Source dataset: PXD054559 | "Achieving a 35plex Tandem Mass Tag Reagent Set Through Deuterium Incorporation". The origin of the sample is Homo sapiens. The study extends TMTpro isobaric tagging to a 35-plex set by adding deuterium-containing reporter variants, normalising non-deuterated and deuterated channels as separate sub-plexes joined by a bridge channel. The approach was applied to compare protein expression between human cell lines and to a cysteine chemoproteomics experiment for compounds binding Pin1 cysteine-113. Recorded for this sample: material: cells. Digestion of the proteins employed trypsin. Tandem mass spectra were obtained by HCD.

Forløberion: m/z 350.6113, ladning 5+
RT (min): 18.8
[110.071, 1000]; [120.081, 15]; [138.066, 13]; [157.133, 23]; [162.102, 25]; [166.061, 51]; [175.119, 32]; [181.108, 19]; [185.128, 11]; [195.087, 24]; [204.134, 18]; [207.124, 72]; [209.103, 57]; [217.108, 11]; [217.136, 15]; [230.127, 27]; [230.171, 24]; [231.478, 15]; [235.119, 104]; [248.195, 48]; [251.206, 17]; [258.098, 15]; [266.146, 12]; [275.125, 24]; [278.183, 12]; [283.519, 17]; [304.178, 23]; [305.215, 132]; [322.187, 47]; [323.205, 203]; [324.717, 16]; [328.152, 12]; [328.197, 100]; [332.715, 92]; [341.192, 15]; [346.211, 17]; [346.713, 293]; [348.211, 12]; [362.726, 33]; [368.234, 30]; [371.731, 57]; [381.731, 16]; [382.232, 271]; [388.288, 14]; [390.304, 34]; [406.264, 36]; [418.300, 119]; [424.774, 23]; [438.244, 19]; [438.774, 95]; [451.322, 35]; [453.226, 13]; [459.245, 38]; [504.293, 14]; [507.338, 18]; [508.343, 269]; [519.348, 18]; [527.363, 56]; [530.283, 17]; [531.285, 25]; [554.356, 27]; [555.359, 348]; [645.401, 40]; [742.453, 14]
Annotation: {"y1+ +K(+304.21)": 451.32, "y2+ +G": 508.34, "y3+ +H": 645.40, "y3++": 323.21, "y4+ +P": 742.45, "y4++": 371.73, "b1+ +(+304.21)-L": 418.30, "b2+ +H": 555.36, "b2++": 278.18, "b3++ +H": 346.71, "b3+++": 231.48, "b4++ +A": 382.23, "b5++ +L": 438.77, "b6++ +M": 504.29, "a1+": 390.30, "a2+": 527.36, "int. AL-CO": 157.13, "int. HA-CO": 181.11, "int. AL": 185.13, "int. HG": 195.09, "int. PH-CO": 207.12, "int. HA": 209.10, "int. PH": 235.12, "int. HH": 275.13, "int. HAL": 322.19, "int. HALM": 453.23, "int. HHAL": 459.25, "H immonium": 110.07, "whole tag": 305.22}
Shortlist: {"(+304.21)-LHHALMPHGK(+304.21)": 0.99}
Modified residues: a TMTpro tag on the N-terminus and a TMTpro tag on K10; Molecular formula: C67[13C]14H131N19[15N]4O17S; Calculated monoisotopic mass: 1748.0165 Da; Mass error: +2.1 ppm; Intensity explained: 79%; Specificity: one end was not made by the enzyme